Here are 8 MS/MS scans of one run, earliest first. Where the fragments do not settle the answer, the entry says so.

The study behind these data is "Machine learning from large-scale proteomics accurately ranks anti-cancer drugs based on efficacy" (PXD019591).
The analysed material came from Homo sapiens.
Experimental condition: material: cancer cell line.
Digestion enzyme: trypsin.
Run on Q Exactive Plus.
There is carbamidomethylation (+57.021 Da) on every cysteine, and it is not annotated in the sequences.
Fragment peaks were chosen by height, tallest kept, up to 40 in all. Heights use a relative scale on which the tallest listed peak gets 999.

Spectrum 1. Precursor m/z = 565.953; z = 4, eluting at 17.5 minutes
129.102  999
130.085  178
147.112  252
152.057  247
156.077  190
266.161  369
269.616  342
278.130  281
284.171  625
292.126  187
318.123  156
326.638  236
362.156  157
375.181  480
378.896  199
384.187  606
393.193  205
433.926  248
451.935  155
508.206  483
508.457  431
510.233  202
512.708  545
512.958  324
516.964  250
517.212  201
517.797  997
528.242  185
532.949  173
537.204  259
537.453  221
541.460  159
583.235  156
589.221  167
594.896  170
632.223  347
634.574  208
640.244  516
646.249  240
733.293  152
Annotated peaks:
y1-H2O	129.102
y2	284.171
y6-H2O++	384.187
y2-H2O	266.161
y1	147.112
b6-H3PO4++	326.638
y6++	393.193
y4-H2O	510.233
b5++	292.126
y4	528.242
y1-NH3	130.085
p-H3PO4++++	541.460
b7-H3PO4++	362.156
Peptide candidates:
1. KDDSHS[+79.9663]AEDS[+79.9663]EDEKEDHK [75%]
2. KDDS[+79.9663]HSAEDS[+79.9663]EDEKEDHK [10%]
Species: Homo sapiens
Precursor neutral mass: 2259.783 Da

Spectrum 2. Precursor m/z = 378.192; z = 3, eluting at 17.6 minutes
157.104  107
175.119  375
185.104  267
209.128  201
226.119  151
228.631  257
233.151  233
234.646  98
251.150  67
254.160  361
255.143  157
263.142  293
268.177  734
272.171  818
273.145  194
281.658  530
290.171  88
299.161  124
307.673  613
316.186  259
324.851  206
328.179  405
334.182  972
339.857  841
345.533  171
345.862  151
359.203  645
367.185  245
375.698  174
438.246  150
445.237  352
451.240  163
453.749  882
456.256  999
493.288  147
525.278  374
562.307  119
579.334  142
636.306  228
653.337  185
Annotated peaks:
y4	456.256
y8-H3PO4++	453.749
y2	272.171
b2-NH3	268.177
y3	359.203
y1	175.119
y5-H3PO4	525.278
y2-H2O	254.160
y5-H3PO4++	263.142
y4++	228.631
y6-H3PO4	653.337
y7-H3PO4++	375.698
p-H3PO4+++	345.533
y2-NH3	255.143
int PQ	226.119
y4-H2O	438.246
b4-NH3	493.288
b5-H3PO4	579.334
b5-H3PO4++	290.171
Peptide candidates:
1. KRPQS[+79.9663]PSPR [99%]
Modifications: phosphorylation on S5
Share of listed intensity explained: 53%
Backbone bonds with an ion: 4 of 8
Species: Homo sapiens
Precursor neutral mass: 1131.554 Da

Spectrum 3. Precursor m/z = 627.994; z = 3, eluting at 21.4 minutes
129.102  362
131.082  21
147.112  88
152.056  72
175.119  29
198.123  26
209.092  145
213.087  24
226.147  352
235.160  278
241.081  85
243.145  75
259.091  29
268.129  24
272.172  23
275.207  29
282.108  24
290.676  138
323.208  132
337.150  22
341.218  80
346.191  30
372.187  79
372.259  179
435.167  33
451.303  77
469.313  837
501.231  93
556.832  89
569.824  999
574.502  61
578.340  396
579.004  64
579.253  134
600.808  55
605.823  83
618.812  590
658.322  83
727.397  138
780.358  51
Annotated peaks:
y4	469.313
y1-H2O	129.102
y4++	235.160
y3	372.259
int PPK	323.208
y1	147.112
y11-H2O++	605.823
y4-H2O	451.303
b2	243.145
y2	275.207
Peptide candidates:
1. NKWQPDDVTESLPPKK [90%]
Modifications: none
Share of listed intensity explained: 35%
Backbone bonds with an ion: 5 of 15
Species: Homo sapiens
Precursor neutral mass: 1880.960 Da

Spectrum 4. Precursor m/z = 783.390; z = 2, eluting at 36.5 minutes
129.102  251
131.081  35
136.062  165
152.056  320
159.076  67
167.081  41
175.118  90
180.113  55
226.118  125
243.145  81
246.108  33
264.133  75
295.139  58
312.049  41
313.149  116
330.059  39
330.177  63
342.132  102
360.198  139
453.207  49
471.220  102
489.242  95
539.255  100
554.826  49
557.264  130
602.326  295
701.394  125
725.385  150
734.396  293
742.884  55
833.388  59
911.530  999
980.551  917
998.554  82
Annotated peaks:
y8	911.530
y9-H3PO4	980.551
y5	602.326
p-H3PO4++	734.396
y3	360.198
b6-H3PO4	557.264
y6	701.394
b5-NH3	471.220
y4	489.242
y1	175.118
int NK	243.145
b2	159.076
int SNK	330.177
y10-H3PO4++	554.826
a2	131.081
b3	246.108
Peptide candidates:
1. SASNKS[+79.9663]PLVLEANR [99%]
Modifications: phosphorylation on S6
Share of listed intensity explained: 65%
Backbone bonds with an ion: 8 of 13
Species: Homo sapiens
Precursor neutral mass: 1564.765 Da

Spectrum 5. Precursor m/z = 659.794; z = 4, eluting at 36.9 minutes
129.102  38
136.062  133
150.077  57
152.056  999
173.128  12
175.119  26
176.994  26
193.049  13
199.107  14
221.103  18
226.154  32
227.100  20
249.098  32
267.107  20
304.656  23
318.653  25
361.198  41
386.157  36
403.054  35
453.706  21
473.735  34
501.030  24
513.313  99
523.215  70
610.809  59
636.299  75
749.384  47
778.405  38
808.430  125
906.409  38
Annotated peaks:
y7-H3PO4	808.430
y4	513.313
b5	636.299
b4	523.215
b6	749.384
y7	906.409
b3	386.157
b8-H3PO4++	473.735
b2	249.098
y1	175.119
b5++	318.653
y7++	453.706
a2	221.103
Peptide candidates:
1. [-17.0265]-QHHHLLQS[+79.9663]PVSHHEPES[+79.9663]PQLR [85%]
Modifications: cyclisation to pyroglutamate on the N-terminus, phosphorylation on S8 and phosphorylation on S17
Share of listed intensity explained: 29%
Backbone bonds with an ion: 8 of 20
Species: Homo sapiens
Precursor neutral mass: 2635.147 Da

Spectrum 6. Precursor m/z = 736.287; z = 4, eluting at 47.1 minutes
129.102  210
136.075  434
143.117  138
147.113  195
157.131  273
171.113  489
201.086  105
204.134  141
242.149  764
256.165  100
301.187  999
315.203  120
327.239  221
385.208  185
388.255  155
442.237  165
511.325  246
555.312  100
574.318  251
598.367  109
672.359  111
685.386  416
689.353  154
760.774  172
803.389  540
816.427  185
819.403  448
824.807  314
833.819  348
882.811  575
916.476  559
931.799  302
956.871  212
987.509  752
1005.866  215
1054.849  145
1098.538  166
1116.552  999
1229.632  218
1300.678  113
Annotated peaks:
y3	301.187
b15-H3PO4++	882.811
Imm-Y	136.075
y7	685.386
b15++	931.799
y5	511.325
y1-H2O	129.102
y1	147.113
y8	816.427
int SSPL	385.208
b13-H3PO4++	760.774
b4	442.237
b17-H2O++	1054.849
y2	204.134
y5++	256.165
Peptide candidates:
1. GRLDS[+79.9663]S[+79.9663]EMDHSENEDYTMSSPLPGK [35%]
2. GRLDS[+79.9663]SEMDHS[+79.9663]ENEDYTMSSPLPGK [30%]
3. GRLDSS[+79.9663]EMDHS[+79.9663]ENEDYTMSSPLPGK [25%]
Species: Homo sapiens
Precursor neutral mass: 2941.119 Da

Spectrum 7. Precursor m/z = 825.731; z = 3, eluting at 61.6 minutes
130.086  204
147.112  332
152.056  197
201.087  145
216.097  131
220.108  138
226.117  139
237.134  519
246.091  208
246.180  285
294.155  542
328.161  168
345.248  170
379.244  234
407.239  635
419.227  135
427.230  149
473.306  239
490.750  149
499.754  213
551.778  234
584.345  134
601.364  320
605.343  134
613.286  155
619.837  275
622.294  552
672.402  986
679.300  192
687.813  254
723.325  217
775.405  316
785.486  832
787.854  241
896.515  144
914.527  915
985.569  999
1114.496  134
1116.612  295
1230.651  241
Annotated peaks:
y9	985.569
y6	672.402
y8	914.527
y7	785.486
b4	407.239
b3	294.155
b2	237.134
y1	147.112
y5	601.364
b8-H3PO4	775.405
y10	1116.612
y2	246.180
y11	1230.651
y4	473.306
a4	379.244
int MN	246.091
y1-NH3	130.086
y3	345.248
int AQQ	328.161
int AQQV	427.230
int AE	201.087
y8-H2O	896.515
b6	605.343
b11	1114.496
Peptide candidates:
1. VHGLPTTS[+79.9663]PSGMNMAELAQQVVK [75%]
2. VHGLPTT[+79.9663]SPSGMNMAELAQQVVK [15%]
3. VHGLPTTSPS[+79.9663]GMNMAELAQQVVK [5%]
Species: Homo sapiens
Precursor neutral mass: 2474.171 Da

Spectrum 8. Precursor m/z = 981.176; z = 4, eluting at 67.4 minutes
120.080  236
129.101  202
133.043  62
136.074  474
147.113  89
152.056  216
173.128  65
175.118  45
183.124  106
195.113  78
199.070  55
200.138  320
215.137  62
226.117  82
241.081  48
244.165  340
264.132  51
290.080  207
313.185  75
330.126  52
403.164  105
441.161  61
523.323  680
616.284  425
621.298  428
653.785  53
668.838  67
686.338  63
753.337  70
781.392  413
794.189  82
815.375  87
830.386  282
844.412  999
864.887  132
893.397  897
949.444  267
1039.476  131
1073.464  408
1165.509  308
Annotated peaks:
y16-H3PO4++	893.397
y5-H3PO4	523.323
Imm-Y	136.074
y5	621.298
y14-H3PO4++	781.392
b9	1073.464
y2	244.165
y14++	830.386
int CE	290.080
y1-H2O	129.101
y15-H3PO4++	864.887
b18-H2O++	1039.476
int LCE	403.164
y1	147.113
b7	815.375
y3-H3PO4	313.185
b13-H2O++	753.337
b6	686.338
Imm-C(cam)	133.043
Peptide candidates:
1. KEDLEAEEEYSSLCELLGS[+79.9663]PEQRPGMQDPLS[+79.9663]PK [90%]
Modifications: phosphorylation on S19 and phosphorylation on S31
Share of listed intensity explained: 58%
Backbone bonds with an ion: 7 of 32
Species: Homo sapiens
Precursor neutral mass: 3920.675 Da